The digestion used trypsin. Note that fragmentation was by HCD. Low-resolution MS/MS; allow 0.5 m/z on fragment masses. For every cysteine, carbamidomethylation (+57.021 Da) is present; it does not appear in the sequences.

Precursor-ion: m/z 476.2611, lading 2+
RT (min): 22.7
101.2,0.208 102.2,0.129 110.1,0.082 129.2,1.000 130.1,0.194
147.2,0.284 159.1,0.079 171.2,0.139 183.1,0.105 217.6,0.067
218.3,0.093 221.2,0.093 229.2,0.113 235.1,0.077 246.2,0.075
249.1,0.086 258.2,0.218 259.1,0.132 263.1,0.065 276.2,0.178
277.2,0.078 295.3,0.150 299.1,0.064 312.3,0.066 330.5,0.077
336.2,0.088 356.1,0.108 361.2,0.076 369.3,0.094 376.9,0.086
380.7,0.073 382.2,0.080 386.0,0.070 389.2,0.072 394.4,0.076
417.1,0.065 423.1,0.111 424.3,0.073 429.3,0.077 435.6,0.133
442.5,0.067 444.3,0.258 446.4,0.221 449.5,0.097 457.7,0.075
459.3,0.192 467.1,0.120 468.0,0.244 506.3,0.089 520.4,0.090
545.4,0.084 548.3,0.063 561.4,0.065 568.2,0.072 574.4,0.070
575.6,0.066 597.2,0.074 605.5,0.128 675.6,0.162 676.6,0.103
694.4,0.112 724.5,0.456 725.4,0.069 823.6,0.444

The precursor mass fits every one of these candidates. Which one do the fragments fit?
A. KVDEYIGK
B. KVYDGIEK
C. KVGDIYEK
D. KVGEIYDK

Answer: B
Matched b and y ions: 3 for A, 9 for B, 5 for C and 3 for D.

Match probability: 99%
Ion assignments:
- 147.2: y1
- 276.2: y2
- 389.2: y3
- 446.4: y4
- 561.4: y5
- 724.5: y6
- 823.6: y7
- 506.3: b4
- 129.2: y1-18
- 429.3: y4-17
- 545.4: b5-18
- 101.2: a1
- 725.4: y6 isotope